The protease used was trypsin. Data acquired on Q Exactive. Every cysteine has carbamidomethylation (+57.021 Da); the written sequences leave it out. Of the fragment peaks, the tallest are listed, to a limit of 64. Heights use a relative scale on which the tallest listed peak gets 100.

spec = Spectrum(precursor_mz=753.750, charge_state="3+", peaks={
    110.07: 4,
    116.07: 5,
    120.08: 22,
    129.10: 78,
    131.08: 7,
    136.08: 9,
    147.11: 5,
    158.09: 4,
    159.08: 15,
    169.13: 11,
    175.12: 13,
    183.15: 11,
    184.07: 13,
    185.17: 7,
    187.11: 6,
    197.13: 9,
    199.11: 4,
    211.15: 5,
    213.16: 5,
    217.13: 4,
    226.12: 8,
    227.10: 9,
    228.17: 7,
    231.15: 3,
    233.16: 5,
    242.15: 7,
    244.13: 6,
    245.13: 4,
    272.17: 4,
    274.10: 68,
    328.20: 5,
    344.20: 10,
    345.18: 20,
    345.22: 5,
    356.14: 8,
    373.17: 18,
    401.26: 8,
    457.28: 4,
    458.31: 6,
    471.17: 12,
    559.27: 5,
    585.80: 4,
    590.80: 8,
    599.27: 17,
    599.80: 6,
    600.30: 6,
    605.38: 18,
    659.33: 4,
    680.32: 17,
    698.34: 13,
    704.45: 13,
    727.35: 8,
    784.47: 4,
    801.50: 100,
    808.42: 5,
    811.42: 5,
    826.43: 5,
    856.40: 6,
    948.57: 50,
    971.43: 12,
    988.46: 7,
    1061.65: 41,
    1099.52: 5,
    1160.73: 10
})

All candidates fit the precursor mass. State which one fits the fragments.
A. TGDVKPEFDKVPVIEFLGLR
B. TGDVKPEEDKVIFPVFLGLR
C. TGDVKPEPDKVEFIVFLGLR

B, peptide TGDVKPEEDKVIFPVFLGLR.

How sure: almost certain, 99%
Fragment annotation: imm(F) at 120.08, a2 at 131.08, y1-NH3 at 158.09, b2 at 159.08, internal-PV-CO at 169.13, y1 at 175.12, internal-VI-CO at 185.17, internal-PV at 197.13, internal-PE-CO at 199.11, internal-VI at 213.16, internal-FP-CO at 217.13, internal-PE at 227.10, internal-VK at 228.17, internal-DK at 244.13, internal-FP at 245.13, b3 at 274.10, y3-NH3 at 328.20, internal-FPV at 344.20, a4 at 345.18, y3 at 345.22, internal-PEE at 356.14, b4 at 373.17, y7²⁺ at 401.26, internal-VIFP at 457.28, y4 at 458.31, internal-PEED at 471.17, b11-H2O²⁺ at 590.80, internal-PEEDK at 599.27, b11²⁺ at 599.80, y5 at 605.38, internal-PEEDKV at 698.34, y6 at 704.45, b7 at 727.35, y7-NH3 at 784.47, y7 at 801.50, b8 at 856.40, y8 at 948.57, b9 at 971.43, y9 at 1061.65, b10 at 1099.52, y10 at 1160.73